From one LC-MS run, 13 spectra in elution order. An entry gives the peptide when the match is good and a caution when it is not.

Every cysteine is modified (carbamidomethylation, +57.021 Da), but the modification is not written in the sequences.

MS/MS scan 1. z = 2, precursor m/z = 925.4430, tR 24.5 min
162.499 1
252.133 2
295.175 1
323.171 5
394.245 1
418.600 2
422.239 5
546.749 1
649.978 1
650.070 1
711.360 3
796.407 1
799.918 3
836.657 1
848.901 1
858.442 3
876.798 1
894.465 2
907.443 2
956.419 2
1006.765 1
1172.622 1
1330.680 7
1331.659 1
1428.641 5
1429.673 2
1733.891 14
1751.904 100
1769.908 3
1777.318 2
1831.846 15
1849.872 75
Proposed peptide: PGPAVSATNVGASSRS(ph)PSK, possible, 60%; alternatively PGPAVSATNVGAS(ph)SRSPSK, unlikely, 15%; alternatively PGPAVSATNVGASS(ph)RSPSK, unlikely, 10%; alternatively PGPAVSATNVGASSRSPS(ph)K, unlikely, 5%
Protein match: Protein transport protein Sec61 subunit beta (LOC113059847, A0A6P6LI42)
Position in protein: 2-20
Fragment annotation (best match):
ion	m/z
y9	956.419
y14	1428.641
b3	252.133
b4	323.171
b5	422.239
b10	894.465
y9-H3PO4	858.442
y14-H3PO4	1330.680
b16-H3PO4++	711.360
a4	295.175
a5	394.245
p	1849.872

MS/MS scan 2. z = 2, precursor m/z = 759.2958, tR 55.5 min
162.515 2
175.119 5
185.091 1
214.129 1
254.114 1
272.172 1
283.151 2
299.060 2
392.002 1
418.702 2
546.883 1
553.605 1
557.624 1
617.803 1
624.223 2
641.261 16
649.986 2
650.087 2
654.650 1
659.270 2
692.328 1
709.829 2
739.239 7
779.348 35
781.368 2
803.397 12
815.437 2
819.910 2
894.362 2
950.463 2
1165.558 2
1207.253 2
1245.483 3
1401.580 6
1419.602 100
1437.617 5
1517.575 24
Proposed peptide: RGS(ph)QDDPFNMDR, probable, 90%
Modifications: phosphorylation on S3
Protein match: Transmembrane protein 163-like (LOC113108571, A0A6P6Q1V4)
Position in protein: 43-54
Fragment annotation:
ion	m/z
y1	175.119
y6	779.348
y7	894.362
b2	214.129
b5	624.223
b6	739.239
b3-H3PO4	283.151
b6-H3PO4	641.261
b11-H3PO4	1245.483
p	1517.575

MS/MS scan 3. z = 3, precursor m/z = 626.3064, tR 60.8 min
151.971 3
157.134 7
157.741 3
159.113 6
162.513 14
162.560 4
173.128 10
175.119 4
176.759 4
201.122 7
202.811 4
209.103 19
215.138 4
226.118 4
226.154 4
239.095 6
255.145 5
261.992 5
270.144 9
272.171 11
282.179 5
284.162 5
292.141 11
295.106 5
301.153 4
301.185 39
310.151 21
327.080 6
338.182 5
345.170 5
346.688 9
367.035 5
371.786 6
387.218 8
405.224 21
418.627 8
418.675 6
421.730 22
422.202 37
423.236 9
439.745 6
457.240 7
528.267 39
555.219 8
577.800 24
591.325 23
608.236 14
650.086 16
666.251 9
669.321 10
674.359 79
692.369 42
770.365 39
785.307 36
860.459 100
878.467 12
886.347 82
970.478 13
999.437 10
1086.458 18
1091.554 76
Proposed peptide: AHTLPATVSLTTESS(ph)PGK, likely, 75%; alternatively AHTLPATVSLTTES(ph)SPGK, unlikely, 20%
Fragment annotation (best match):
ion	m/z
y3	301.185
y5	555.219
y7	785.307
y8	886.347
y9	999.437
y10	1086.458
b2	209.103
b3	310.151
b4	423.236
b6	591.325
b7	692.369
b7++	346.688
b9	878.467
b9++	439.745
y3-NH3	284.162
y5-H3PO4	457.240
y6-H2O	666.251
b3-H2O	292.141
b4-H2O	405.224
b7-H2O	674.359
b8-H2O++	387.218
b9-H2O	860.459
internal-TV-CO	173.128
internal-TV	201.122
internal-TL	215.138
internal-PAT	270.144
internal-LPA	282.179

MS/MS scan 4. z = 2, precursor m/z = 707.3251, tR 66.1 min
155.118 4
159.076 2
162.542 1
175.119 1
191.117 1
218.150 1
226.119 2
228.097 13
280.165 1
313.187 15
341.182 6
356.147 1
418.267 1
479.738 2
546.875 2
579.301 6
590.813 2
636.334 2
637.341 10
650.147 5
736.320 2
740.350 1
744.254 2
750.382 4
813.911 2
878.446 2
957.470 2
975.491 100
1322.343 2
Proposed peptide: SAS(ph)LPQNSMSLAK, confident, 98%
Modifications: phosphorylation on S3
Fragment annotation:
ion	m/z
y2	218.150
y4	418.267
y6	636.334
y7	750.382
y8	878.446
y9	975.491
b2	159.076
y9-NH3++	479.738
y11-H3PO4++	579.301
b3-H3PO4	228.097
b4-H3PO4	341.182
internal-PQ	226.119

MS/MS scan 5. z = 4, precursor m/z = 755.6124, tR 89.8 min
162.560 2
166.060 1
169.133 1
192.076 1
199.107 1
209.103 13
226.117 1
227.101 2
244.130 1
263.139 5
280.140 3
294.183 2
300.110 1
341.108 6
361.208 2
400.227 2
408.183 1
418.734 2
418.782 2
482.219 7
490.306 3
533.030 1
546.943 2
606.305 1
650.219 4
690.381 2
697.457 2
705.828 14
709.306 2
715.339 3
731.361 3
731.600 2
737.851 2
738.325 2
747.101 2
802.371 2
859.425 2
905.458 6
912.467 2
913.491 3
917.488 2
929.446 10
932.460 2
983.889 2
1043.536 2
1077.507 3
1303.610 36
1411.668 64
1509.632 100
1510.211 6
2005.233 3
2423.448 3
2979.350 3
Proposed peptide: AHALSRISDES(ph)LDKIPEEEEEAPVFK, possible, 45%; alternatively AHALS(ph)RISDESLDKIPEEEEEAPVFK, unlikely, 25%; alternatively AHALSRIS(ph)DESLDKIPEEEEEAPVFK, unlikely, 20%
Protein match: Phosphate transporter (LOC113107507, A0A6P6PXI9)
Position in protein: 250-275
Fragment annotation (best match):
ion	m/z
y2	294.183
y4	490.306
y6	690.381
y9	1077.507
y11	1303.610
y25++++	737.851
b2	209.103
b3	280.140
b8++	418.734
b13++	738.325
b14++	802.371
p++	1510.211

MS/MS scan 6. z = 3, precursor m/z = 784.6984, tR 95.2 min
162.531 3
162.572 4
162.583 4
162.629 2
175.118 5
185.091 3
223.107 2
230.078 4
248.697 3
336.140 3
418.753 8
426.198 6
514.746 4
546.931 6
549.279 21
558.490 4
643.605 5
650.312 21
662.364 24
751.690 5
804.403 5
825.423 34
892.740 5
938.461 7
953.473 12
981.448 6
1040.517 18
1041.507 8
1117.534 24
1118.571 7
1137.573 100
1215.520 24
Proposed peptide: YSGALRSS(ph)GANAPSQYITAAMR, unlikely, 35%; alternatively YSGALRS(ph)SGANAPSQYITAAMR, unlikely, 30%; alternatively YS(ph)GALRSSGANAPSQYITAAMR, unlikely, 20%
Fragment annotation (best match):
ion	m/z
y1	175.118
y5	549.279
y6	662.364
y7	825.423
y8	953.473
y9	1040.517
y10	1137.573
b12	1215.520
y18-H3PO4++	938.461
b8-H3PO4	804.403
b12-H3PO4	1117.534
a2	223.107
internal-PS	185.091

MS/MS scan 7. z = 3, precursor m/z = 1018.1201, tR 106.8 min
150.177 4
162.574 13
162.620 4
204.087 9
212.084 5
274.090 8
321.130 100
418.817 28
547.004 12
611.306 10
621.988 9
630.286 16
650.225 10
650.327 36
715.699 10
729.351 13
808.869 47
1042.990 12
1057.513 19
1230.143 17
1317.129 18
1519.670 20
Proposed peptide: KQTQAAGPGSQQSS(ph)PPDYSAAWVEYYR, unlikely, 35%; alternatively KQTQAAGPGS(ph)QQSSPPDYSAAWVEYYR, unlikely, 10%; alternatively KQTQAAGPGSQQS(ph)SPPDYSAAWVEYYR, unlikely, 10%; alternatively another sequence or form, possible, 45%
Fragment annotation (best match):
ion	m/z
y4	630.286
y5	729.351
y8	1057.513
y12	1519.670
y13++	808.869
b6-NH3	611.306

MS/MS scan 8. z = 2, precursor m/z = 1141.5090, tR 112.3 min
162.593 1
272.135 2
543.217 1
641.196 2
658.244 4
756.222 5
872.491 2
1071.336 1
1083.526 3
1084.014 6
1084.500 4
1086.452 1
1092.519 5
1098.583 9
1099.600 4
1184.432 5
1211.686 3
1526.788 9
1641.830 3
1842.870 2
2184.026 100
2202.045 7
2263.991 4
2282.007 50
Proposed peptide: RDS(ph)SDDWEIPEGQITLGQR, possible, 55%; alternatively RDSS(ph)DDWEIPEGQITLGQR, unlikely, 35%
Fragment annotation (best match):
ion	m/z
y8	872.491
y10	1098.583
y11	1211.686
y13	1526.788
y14	1641.830
b2	272.135
b5	641.196
b6	756.222
b8	1071.336
b9	1184.432
b5-H3PO4	543.217
b6-H3PO4	658.244
b9-H3PO4	1086.452
p-H3PO4++	1092.519
p	2282.007

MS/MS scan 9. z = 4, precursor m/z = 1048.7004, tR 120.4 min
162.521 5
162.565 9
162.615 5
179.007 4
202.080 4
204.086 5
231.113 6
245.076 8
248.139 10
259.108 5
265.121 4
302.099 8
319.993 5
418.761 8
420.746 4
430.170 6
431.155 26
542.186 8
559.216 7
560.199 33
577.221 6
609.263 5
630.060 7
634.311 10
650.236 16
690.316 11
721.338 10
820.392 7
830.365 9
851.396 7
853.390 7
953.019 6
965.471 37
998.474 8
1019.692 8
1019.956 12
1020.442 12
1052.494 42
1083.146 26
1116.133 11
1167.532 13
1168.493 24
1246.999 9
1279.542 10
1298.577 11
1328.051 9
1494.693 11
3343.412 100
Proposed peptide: QFGDEIGTPASTGFEYSSFKDEHS(ph)PVMDSPFSSSGGQAK, possible, 40%; alternatively QFGDEIGTPASTGFEYSS(ph)FKDEHSPVMDSPFSSSGGQAK, unlikely, 15%; alternatively QFGDEIGTPASTGFEYS(ph)SFKDEHSPVMDSPFSSSGGQAK, unlikely, 10%; alternatively QFGDEIGT(ph)PASTGFEYSSFKDEHSPVMDSPFSSSGGQAK, unlikely, 10%; alternatively another sequence or form, unlikely, 25%
Fragment annotation (best match):
ion	m/z
y7	634.311
y8	721.338
y10	965.471
y11	1052.494
y12	1167.532
y13	1298.577
y15	1494.693
y24++	1328.051
b5	577.221
b6	690.316
y9-NH3	851.396
b2-NH3	259.108
b4-H2O	430.170
b4-NH3	431.155
b5-H2O	559.216
b5-NH3	560.199
b8-H2O	830.365
b10-H2O	998.474
a2	248.139
internal-SGG	202.080
internal-DE	245.076
internal-GDE	302.099

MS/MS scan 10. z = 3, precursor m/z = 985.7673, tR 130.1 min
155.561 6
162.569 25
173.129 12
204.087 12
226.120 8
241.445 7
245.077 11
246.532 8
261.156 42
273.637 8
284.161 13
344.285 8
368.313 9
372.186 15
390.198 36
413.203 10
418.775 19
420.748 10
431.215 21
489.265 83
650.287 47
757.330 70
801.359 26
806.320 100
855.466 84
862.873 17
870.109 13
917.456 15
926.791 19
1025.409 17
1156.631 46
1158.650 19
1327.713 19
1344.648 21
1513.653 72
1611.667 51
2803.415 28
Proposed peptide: SLTEISEDEINLPAS(ph)DDEDEAIVENK, probable, 90%
Modifications: phosphorylation on S15
Protein match: Caveolae-associated protein 1b (cavin1b, A0A6P6JEM1)
Position in protein: 19-44
Fragment annotation:
ion	m/z
y2	261.156
y3	390.198
y4	489.265
y8	917.456
y14	1611.667
y14++	806.320
y15++	862.873
b4	431.215
b12	1344.648
y3-H2O	372.186
y14-H3PO4	1513.653
y14-H3PO4++	757.330
b3-H2O	284.161
b4-H2O	413.203
a2	173.129
internal-ED	245.077

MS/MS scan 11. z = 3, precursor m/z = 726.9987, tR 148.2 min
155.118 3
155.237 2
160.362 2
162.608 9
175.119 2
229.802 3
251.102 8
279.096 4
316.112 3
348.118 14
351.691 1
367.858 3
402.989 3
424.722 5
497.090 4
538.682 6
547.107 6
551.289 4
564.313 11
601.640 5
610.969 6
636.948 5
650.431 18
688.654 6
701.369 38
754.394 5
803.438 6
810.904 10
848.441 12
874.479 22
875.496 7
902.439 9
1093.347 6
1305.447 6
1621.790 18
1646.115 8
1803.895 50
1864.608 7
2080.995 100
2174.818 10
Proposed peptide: DYS(ph)IDEKTDALFHEFLR, probable, 90%
Modifications: phosphorylation on S3
Protein match: LOW QUALITY PROTEIN: voltage-dependent calcium channel beta subunit-associated regulatory protein-like (LOC113040074, A0A6P6J8C1)
Position in protein: 645-661
Fragment annotation:
ion	m/z
y1	175.119
y4	564.313
y5	701.369
y6	848.441
y6++	424.722
y13++	810.904
y16+++	688.654
b2	279.096
b3-H3PO4	348.118
a2	251.102

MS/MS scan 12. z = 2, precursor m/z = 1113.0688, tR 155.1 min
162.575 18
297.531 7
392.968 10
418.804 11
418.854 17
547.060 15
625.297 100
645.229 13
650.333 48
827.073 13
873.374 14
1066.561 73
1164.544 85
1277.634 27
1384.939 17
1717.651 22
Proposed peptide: (pyro)-QASLNQPIILPNQSS(ph)PVLSR, unlikely, 30%; alternatively (pyro)-QASLNQPIILPNQSSPVLS(ph)R, unlikely, 20%; alternatively (pyro)-QASLNQPIILPNQS(ph)SPVLSR, unlikely, 10%; alternatively another sequence or form, possible, 40%
Fragment annotation (best match):
ion	m/z
y10	1164.544
y11	1277.634
b6	625.297
y10-H3PO4	1066.561

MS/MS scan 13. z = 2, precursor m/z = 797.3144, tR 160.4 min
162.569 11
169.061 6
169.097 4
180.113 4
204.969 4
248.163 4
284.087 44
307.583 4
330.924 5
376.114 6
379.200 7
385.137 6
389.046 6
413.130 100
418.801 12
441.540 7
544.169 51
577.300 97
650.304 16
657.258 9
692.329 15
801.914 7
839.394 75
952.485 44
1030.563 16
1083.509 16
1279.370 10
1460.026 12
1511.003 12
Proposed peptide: (ac)-S(ph)GDEMIFDPTMTK, confident, 99%
Modifications: acetylation on the N-terminus and phosphorylation on S1
Protein match: Eukaryotic translation initiation factor 2 subunit 2 (LOC113105088, A0A6P6PML1)
Position in protein: 2-14
Fragment annotation:
ion	m/z
y2	248.163
y3	379.200
y5	577.300
y6	692.329
y7	839.394
y8	952.485
y9	1083.509
b2-H3PO4	169.061
b3-H3PO4	284.087
b4-H3PO4	413.130
b5-H3PO4	544.169
b6-H3PO4	657.258
internal-DEM	376.114

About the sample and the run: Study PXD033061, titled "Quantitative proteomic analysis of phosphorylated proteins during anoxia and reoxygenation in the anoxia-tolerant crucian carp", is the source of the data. Source organism: Carassius carassius. Experimental condition: material: brain; extract: phosphopeptides (TiO2 enrichment). Proteins were cut into peptides with trypsin. Mass spectrometer: Q Exactive.